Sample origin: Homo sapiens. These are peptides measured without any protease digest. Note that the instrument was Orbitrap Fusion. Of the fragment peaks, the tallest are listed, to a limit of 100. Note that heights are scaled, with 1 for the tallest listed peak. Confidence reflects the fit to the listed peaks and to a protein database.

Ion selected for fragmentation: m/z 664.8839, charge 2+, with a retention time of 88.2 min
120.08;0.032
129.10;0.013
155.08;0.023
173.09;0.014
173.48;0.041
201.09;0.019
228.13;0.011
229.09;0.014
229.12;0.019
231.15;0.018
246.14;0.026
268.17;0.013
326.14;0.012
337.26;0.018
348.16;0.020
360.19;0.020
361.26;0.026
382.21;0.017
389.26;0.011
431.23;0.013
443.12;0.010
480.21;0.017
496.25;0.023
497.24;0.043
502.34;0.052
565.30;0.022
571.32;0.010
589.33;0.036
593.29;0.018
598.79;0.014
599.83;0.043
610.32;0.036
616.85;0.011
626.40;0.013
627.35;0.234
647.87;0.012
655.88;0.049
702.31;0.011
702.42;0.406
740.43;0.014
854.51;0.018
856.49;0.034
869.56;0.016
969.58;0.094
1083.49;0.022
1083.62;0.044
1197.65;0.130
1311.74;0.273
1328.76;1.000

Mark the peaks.
imm. F at 120.08, int. PG at 155.08, a2 at 173.09, b2 at 201.09, y2-18 at 228.13, int. NN at 229.09, y2-17 at 229.12, y2 at 246.14, int. IPG at 268.17, b3 at 348.16, y3 at 360.19, int. PGLN at 382.21, int. FKL at 389.26, int. PGLNN at 496.25, int. FKLI at 502.34, b5-18 at 571.32, b5 at 589.33, y6-17 at 610.32, y6 at 627.35, parent-18(2+) at 655.88, b6 at 702.42, y7 at 740.43, b8 at 856.49, b9 at 969.58, b10 at 1083.62, parent at 1328.76

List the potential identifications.
* AEFKLIPGLNNL	almost certain, 99%

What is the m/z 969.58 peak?
The identity of the m/z 969.58 peak is b9: the first 9 residues (AEFKLIPGL), charge 1+.

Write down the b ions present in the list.
b2, b3, b5, b6, b8, b9 and b10.